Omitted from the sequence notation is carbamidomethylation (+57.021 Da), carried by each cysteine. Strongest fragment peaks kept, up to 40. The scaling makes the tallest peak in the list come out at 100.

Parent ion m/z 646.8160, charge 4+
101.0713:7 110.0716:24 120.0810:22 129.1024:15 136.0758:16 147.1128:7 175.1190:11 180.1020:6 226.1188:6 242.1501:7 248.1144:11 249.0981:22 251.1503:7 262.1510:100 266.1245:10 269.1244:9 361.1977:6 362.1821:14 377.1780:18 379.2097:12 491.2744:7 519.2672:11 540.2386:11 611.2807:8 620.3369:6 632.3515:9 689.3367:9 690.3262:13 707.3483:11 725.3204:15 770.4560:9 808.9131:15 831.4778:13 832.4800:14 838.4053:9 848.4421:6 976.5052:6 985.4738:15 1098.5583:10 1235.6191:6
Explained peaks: 175.1190 (y1), 262.1510 (y2), 377.1780 (y3), 540.2386 (y4), 611.2807 (y5), 725.3204 (y6), 838.4053 (y7), 985.4738 (y8), 1098.5583 (y9), 1235.6191 (y10), 808.9131 (y14²⁺), 266.1245 (b2), 379.2097 (b3), 707.3483 (b6), 248.1144 (b2-H2O), 249.0981 (b2-NH3), 361.1977 (b3-H2O), 362.1821 (b3-NH3), 689.3367 (b6-H2O), 690.3262 (b6-NH3), 101.0713 (a1), 251.1503 (HI internal), 269.1244 (NPG internal), 519.2672 (PGNLH internal), 632.3515 (PGNLHL internal), 110.0716 (immonium H), 120.0810 (immonium F), 136.0758 (immonium Y)
Proposed sequence: QHIVNDM[Oxidation]NPGNLHLFINAYN[Deamidated]SR
Confidence in the match: 99%
PTMs: oxidation on M7 and deamidation on N20
Intensity explained: 81%
Backbone bonds with an ion: 14 of 21
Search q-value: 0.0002
Protein match: Protein NDRG1 (NDRG1, Q92597)
Neutral mass: 2583.235 Da

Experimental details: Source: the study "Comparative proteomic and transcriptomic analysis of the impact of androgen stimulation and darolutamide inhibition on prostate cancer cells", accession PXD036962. This one is from Homo sapiens. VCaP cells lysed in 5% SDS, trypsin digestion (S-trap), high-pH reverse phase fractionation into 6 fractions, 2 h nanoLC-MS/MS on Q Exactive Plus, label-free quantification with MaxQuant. Conditions of this sample: strain: VCaP; material: prostate cancer cell line. Proteins were proteolysed with trypsin. Instrument and fragmentation method: Q Exactive Plus, HCD.